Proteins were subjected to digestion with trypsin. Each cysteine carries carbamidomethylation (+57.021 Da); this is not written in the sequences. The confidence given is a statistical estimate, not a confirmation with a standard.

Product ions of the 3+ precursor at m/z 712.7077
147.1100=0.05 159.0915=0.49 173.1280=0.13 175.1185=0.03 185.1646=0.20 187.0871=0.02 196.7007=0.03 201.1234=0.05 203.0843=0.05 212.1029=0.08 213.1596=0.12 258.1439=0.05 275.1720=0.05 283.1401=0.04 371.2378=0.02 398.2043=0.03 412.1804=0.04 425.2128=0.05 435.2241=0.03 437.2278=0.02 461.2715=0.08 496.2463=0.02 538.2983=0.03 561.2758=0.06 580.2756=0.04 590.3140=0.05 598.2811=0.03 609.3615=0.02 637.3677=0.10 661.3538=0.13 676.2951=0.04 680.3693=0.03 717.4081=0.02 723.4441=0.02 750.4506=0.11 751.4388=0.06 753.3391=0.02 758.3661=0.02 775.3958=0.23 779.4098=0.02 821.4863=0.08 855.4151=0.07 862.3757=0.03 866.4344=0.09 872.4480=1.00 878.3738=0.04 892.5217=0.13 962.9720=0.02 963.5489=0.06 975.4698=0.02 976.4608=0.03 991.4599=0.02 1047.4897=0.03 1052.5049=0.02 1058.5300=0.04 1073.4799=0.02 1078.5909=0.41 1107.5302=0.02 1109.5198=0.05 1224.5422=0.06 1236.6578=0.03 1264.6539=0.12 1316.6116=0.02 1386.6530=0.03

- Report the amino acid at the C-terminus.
  Lysine, written K.

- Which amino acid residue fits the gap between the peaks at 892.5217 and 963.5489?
  Observed difference: 71.0272. Matching residue: alanine (A). Residue mass: 71.0371.

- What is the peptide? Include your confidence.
  LVISSHIAAADWPNAESVQK (99%)

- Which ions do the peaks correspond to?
  y1 147.1100; Imm-W 159.0915; internal-IS-CO 173.1280; a2 185.1646; internal-IS 201.1234; internal-PN 212.1029; b2 213.1596; y2-NH3 258.1439; y2 275.1720; internal-PNA 283.1401; internal-PNAE 412.1804; internal-ISSH 425.2128; y4 461.2715; y5 590.3140; internal-PNAESV 598.2811; b6 637.3677; y6 661.3538; b7 750.4506; y7-NH3 758.3661; y7 775.3958; b8 821.4863; y8-NH3 855.4151; y8 872.4480; b9 892.5217; b10 963.5489; y9 1058.5300; b11 1078.5909; b12 1264.6539; y13 1386.6530

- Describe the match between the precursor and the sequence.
  Computed m/z 712.7076, giving +0.1 ppm error.

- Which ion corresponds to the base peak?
  Assignment for m/z 872.4480: y8, i.e. the last 8 residues (PNAESVQK), charge 1+.

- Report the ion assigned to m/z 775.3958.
  The ion at m/z 775.3958 is y7, corresponding to the last 7 residues (NAESVQK), charge 1+.

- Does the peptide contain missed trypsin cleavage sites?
  Zero.